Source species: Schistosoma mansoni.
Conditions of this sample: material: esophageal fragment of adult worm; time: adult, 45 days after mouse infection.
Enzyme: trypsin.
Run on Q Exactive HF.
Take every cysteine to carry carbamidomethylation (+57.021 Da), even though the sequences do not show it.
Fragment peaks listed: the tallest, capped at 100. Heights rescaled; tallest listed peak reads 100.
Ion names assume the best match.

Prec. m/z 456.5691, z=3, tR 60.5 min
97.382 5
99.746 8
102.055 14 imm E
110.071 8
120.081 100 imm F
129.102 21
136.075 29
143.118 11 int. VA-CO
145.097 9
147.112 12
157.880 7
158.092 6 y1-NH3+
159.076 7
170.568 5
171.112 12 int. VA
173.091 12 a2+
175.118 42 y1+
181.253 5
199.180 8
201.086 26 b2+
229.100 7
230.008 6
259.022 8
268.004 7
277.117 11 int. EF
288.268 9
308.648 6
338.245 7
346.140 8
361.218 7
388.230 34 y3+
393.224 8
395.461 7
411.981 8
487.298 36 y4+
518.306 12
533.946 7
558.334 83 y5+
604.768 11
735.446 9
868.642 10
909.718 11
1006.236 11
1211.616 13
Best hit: AEFESFVAVVNR
Certainty: 0.90
Alternative assignments: nothing close
Matched intensity: 57%; Bonds covered: 5 of 11; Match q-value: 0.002; Stretches of unproven order: A1-E2, F3-V7, V10-N11